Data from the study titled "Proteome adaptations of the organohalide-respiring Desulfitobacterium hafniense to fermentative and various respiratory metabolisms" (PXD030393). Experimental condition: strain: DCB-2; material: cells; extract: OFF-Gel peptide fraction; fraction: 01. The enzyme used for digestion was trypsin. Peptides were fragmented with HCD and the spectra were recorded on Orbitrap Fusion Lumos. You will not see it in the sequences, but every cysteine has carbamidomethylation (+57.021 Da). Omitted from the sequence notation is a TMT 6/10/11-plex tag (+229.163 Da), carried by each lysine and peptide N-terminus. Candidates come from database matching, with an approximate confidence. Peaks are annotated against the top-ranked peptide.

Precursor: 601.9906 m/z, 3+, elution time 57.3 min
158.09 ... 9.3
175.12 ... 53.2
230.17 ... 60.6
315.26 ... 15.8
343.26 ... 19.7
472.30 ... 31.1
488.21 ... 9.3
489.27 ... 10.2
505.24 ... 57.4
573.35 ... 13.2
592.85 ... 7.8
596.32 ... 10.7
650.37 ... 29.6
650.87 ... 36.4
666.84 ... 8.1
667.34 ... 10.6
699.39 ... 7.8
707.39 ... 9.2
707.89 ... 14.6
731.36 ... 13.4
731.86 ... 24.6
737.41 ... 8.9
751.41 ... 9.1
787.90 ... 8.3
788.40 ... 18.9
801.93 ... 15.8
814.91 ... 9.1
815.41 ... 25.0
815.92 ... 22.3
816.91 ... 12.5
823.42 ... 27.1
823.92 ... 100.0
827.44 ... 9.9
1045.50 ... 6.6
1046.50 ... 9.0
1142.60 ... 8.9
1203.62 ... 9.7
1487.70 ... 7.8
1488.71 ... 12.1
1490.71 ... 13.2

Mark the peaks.
y1 = 175.12 | y4 = 505.24 | y6++ = 489.27 | y8 = 1203.62 | y9++ = 666.84 | y10++ = 731.36 | b1 = 343.26 | b2 = 472.30 | b5 = 827.44 | b6++ = 592.85 | b7++ = 650.37 | b8++ = 707.39 | y1-NH3 = 158.09 | y4-NH3 = 488.21 | a1 = 315.26 | a3 = 573.35 | p-NH3+++ = 596.32 | int. PEKD = 699.39 | tag ion = 230.17 | b7++ isotope = 650.87 | y9++ isotope = 667.34 | b8++ isotope = 707.89

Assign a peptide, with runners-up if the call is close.
IEEPEKDNSER
ID confidence: 0.99

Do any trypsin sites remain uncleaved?
After K6; 1 in total.

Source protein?
OmpA/MotB domain protein (Dhaf_4200, B8FTW5), residues 6 to 16.

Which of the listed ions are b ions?
b1, b2, b5, b6, b7 and b8.

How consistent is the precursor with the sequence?
From the calculated m/z, 601.9878, an error of +4.6 ppm follows.